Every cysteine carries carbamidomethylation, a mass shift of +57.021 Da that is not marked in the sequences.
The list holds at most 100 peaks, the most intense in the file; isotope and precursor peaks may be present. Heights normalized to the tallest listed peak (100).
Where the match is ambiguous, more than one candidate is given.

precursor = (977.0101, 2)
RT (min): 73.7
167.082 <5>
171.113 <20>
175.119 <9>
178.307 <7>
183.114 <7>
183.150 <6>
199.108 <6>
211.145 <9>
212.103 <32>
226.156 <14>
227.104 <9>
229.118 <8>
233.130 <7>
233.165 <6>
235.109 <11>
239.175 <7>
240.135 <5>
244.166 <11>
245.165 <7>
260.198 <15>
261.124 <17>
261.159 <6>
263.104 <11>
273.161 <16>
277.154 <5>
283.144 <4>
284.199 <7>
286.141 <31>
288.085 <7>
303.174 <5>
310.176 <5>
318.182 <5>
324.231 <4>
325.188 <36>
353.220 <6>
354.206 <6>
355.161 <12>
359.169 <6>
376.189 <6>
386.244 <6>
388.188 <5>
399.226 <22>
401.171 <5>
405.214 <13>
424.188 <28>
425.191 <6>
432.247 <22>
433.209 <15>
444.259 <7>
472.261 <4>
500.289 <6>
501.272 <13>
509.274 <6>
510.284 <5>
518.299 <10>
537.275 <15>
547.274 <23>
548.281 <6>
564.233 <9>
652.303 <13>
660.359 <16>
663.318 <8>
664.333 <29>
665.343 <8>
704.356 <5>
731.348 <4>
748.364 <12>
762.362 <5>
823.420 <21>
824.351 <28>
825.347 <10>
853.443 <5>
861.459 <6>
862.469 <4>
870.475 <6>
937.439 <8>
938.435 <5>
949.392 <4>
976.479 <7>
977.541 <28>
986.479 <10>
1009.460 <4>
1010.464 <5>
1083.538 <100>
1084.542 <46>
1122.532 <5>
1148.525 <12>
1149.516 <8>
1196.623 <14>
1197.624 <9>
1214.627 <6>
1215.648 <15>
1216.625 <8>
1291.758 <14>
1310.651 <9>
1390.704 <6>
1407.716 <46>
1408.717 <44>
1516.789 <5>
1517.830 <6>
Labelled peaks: 171.11 b2, 260.20 y2, 284.20 b3, 286.14 GLD internal, 288.09 DGD internal, 325.19 PNL internal, 376.19 LDF internal, 399.23 b4, 401.17 IDGD internal, 424.19 PYY internal, 425.19 PYY internal iso1, 432.25 y4, 433.21 GLDF internal, 472.26 FPNL internal, 537.28 LPYY internal, 547.27 y5, 548.28 y5 iso1, 652.30 PYYID internal, 660.36 y6, 704.36 y12++, 748.36 PNLPYY internal, 823.42 y7, 853.44 b8-NH3, 870.48 b8, 986.48 y8, 1083.54 y9, 1084.54 y9 iso1, 1196.62 y10, 1197.62 y10 iso1, 1310.65 y11, 1390.70 y12-NH3, 1407.72 y12, 1408.72 y12 iso1
Peptide: LGLDFPNLPYYIDGDIK
Conf.: firm
Molecular formula: C93H137N19O27; Calculated monoisotopic mass: 1951.9931 Da; Cleavages seen: 13 of 16; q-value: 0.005; Observed mass: 1952.006 Da; Specificity: one end was not made by the enzyme; Residues whose order the peaks leave open: L1-G2, G14-D15, I16-K17

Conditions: Sample conditions: organism: Diploria labyrinthiformis; material: coral nubbin (tissue with skeleton). Cleaved with trypsin. Note that the instrument was Orbitrap Fusion Lumos.